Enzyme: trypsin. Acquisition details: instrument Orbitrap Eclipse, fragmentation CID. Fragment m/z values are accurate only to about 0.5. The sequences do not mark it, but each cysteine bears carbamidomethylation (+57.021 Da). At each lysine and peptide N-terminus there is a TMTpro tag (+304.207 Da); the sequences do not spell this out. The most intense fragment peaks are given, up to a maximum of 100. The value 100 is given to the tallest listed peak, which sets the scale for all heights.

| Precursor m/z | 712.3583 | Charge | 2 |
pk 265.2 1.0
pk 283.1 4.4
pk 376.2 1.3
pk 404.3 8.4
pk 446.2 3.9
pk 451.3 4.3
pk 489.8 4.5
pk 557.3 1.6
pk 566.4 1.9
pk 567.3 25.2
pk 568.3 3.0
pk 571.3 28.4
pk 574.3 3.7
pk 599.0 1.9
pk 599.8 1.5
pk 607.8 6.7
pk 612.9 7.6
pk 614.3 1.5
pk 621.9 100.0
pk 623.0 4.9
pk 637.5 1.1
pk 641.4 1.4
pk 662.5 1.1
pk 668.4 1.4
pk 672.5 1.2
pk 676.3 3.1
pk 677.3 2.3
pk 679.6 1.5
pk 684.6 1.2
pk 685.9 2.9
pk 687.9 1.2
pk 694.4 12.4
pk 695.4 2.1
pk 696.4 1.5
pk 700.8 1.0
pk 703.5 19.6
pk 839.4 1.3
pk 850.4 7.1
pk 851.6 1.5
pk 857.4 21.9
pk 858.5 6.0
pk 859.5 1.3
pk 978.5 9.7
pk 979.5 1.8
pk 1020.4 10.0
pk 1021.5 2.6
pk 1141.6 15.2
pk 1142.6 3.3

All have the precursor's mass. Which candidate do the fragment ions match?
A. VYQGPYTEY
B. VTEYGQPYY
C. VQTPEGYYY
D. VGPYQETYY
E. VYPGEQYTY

E, VYPGEQYTY. Per candidate, the matched b and y ions number 6 for A, 2 for B, 4 for C, 5 for D and 11 for E.

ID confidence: 99%
Annotation: 283.1 = y2, 446.2 = y3, 574.3 = y4, 857.4 = y7, 1020.4 = y8, 404.3 = b1, 567.3 = b2, 850.4 = b5, 978.5 = b6, 1141.6 = b7, 568.3 = b2 iso1, 851.6 = b5 iso1, 858.5 = y7 iso1, 979.5 = b6 iso1, 1021.5 = y8 iso1, 1142.6 = b7 iso1